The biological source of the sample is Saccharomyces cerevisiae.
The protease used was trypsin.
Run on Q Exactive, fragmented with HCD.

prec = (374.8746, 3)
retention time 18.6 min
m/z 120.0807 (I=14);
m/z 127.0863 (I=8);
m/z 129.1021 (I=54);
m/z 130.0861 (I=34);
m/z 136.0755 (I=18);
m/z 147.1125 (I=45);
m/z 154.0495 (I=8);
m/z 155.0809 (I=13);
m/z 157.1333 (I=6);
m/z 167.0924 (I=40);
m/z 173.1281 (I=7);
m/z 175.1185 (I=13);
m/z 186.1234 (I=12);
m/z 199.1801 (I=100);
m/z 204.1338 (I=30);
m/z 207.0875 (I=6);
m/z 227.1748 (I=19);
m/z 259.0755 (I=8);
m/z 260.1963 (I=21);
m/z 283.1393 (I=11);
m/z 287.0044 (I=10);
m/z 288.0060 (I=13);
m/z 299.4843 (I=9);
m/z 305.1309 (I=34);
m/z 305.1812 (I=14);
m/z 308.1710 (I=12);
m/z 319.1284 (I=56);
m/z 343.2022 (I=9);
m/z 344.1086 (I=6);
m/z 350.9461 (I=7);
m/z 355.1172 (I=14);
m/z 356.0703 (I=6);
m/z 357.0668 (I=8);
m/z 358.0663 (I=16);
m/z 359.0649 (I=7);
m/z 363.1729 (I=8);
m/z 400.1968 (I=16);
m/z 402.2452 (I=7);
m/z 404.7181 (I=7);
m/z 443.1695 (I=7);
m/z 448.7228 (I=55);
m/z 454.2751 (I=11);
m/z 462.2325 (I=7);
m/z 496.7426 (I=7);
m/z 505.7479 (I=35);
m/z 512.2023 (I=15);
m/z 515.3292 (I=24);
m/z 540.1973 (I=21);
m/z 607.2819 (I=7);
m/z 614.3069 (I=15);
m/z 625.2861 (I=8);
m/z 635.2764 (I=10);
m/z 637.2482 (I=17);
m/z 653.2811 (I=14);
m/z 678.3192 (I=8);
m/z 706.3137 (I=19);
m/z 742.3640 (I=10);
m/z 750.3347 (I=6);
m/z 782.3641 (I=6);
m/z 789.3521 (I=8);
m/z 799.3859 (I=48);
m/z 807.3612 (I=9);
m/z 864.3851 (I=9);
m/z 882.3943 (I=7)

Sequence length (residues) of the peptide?
The peptide has 9 residues.

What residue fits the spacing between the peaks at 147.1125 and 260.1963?
The separation is 113.0838, consistent with leucine or isoleucine (L/I) at residue mass 113.0841.

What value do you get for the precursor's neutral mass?
1121.602 Da, where the mass equals 3 times (m/z − 1.00728).

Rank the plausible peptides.
ILPGQC(+57.02)H(+57.02)IK
Reliability: 0.90

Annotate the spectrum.
mz,ion
129.1021,y1-H2O
130.0861,y1-NH3
147.1125,y1
199.1801,a2
227.1748,b2
260.1963,y2
283.1393,int. PGQ
299.4843,y7+++
363.1729,y5-NH3++
400.1968,y6++
443.1695,int. PGQC(+57.02)
448.7228,y7++
454.2751,y3
540.1973,int. GQC(+57.02)H(+57.02)
614.3069,y4
637.2482,int. PGQC(+57.02)H(+57.02)
742.3640,y5
750.3347,int. PGQC(+57.02)H(+57.02)I
782.3641,y6-NH3
799.3859,y6